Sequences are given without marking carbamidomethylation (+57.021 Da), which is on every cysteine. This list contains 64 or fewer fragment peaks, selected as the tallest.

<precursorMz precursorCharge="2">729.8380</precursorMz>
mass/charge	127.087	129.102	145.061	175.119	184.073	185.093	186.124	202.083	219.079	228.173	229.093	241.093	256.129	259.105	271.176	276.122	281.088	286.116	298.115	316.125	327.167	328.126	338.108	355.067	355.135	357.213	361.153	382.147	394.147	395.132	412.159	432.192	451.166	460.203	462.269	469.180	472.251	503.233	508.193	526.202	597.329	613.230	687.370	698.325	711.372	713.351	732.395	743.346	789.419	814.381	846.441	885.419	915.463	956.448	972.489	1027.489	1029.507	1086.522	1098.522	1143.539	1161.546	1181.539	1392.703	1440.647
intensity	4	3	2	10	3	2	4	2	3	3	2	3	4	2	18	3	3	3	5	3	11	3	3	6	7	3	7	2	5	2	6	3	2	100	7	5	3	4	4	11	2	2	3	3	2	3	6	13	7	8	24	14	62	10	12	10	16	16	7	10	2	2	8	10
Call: NVM(ox)AAAAAPNNAGDR
Certainty: 0.99
Modifications: oxidation on M3; Formula: C57H95N21O22S; Precursor error: -4.6 ppm; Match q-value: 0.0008; Measured neutral mass: 1457.661 Da; Order not fixed by the main ion series: N1-M3, P9-D14
Marked peaks:
175.119 y1
186.124 a2
361.153 b3
432.192 b4
503.233 b5
698.325 b8-H2O
743.346 y7
814.381 y8
885.419 y9
956.448 y10
1027.489 y11
1098.522 y12

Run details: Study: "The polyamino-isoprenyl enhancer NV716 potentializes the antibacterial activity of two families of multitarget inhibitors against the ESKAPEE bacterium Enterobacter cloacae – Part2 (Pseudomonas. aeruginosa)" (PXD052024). The sample comes from Pseudomonas aeruginosa BWHPSA046. Sample conditions: strain: PAO1; material: total cell lysate; extract: streptavidin enrichment of desthiobiotin-clicked proteins. The sample was digested using trypsin. MS/MS acquired on Q Exactive Plus. The software merged each recognised isotope cluster into one peak at charge 1.